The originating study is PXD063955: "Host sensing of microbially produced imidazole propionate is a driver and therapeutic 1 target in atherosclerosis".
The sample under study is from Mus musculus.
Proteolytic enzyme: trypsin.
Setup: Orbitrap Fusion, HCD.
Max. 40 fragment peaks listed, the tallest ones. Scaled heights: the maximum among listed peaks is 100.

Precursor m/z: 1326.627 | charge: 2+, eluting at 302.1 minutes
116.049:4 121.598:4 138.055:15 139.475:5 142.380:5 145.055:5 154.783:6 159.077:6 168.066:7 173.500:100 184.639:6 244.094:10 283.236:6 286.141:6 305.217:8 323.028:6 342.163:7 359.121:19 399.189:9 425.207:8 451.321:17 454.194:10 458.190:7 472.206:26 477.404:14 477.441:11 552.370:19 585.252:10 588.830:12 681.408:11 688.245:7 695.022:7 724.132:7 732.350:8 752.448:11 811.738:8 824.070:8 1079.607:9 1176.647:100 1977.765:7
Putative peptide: [+42.0106]-ALNGADVDDFTWEPPTEAETK[+304.2071], probable
Theoretical neutral mass: 2651.2563 Da; Matched intensity: 36%; Bonds covered: 5 of 20; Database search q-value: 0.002; Measured neutral mass: 2651.239 Da
Fragment annotation: 244.094 -> internal GAD, 286.141 -> internal ADV, 305.217 -> tag ion, 399.189 -> internal PTEA, 425.207 -> internal EPPT, 451.321 -> y1, 552.370 -> y2, 681.408 -> y3, 752.448 -> y4, 1176.647 -> y8